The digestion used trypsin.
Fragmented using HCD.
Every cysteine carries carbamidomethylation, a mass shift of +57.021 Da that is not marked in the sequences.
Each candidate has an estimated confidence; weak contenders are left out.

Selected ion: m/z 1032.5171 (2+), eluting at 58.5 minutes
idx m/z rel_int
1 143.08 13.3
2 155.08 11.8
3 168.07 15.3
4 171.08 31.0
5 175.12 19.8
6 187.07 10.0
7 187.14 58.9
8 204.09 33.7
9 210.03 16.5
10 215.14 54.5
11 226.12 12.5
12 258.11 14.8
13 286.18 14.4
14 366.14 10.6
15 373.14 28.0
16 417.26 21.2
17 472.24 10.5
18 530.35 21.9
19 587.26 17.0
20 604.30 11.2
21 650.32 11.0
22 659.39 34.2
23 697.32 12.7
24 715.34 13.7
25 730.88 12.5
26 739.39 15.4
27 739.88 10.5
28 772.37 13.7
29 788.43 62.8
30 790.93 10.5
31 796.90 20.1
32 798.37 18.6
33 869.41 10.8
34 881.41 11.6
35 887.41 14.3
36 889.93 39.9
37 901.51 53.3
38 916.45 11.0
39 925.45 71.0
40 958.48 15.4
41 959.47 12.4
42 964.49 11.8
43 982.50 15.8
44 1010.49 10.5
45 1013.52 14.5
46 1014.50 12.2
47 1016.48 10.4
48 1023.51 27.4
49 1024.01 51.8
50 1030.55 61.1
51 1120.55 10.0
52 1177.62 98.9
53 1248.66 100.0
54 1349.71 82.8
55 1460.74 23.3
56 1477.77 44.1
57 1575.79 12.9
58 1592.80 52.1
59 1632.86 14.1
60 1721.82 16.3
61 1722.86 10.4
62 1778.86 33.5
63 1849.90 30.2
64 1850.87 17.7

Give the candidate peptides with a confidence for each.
{"TLAGEN(+0.98)QTAFEIEELNRK": "99%"}

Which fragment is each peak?
internal-GE (187.07) | a2 (187.14) | b2 (215.14) | internal-AGE (258.11) | b3 (286.18) | internal-EN(+0.98)Q (373.14) | y3 (417.26) | b5 (472.24) | y4 (530.35) | b6 (587.26) | y5 (659.39) | b7-H2O (697.32) | y12-NH3++ (730.88) | y12++ (739.39) | y6 (788.43) | y13++ (796.90) | b8-H2O (798.37) | b9-H2O (869.41) | y15-NH3++ (881.41) | b9 (887.41) | y15++ (889.93) | y7 (901.51) | y16-H2O++ (916.45) | y16++ (925.45) | b17++ (959.47) | y8-NH3 (1013.52) | parent-H2O++ (1023.51) | parent-NH3++ (1024.01) | y8 (1030.55) | y9 (1177.62) | y10 (1248.66) | y11 (1349.71) | y12-NH3 (1460.74) | y12 (1477.77) | y13 (1592.80) | y15 (1778.86) | y16 (1849.90)

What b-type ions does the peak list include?
b2, b3, b5, b6, b9 and b17.

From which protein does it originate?
Laminin subunit gamma-1 (LAMC1, P11047), residues 1218 to 1235.

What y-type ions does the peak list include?
y3, y4, y5, y6, y7, y8, y9, y10, y11, y12, y13, y15 and y16.

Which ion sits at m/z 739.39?
Identity of m/z 739.39: y12++ - the last 12 residues (QTAFEIEELNRK), charge 2+.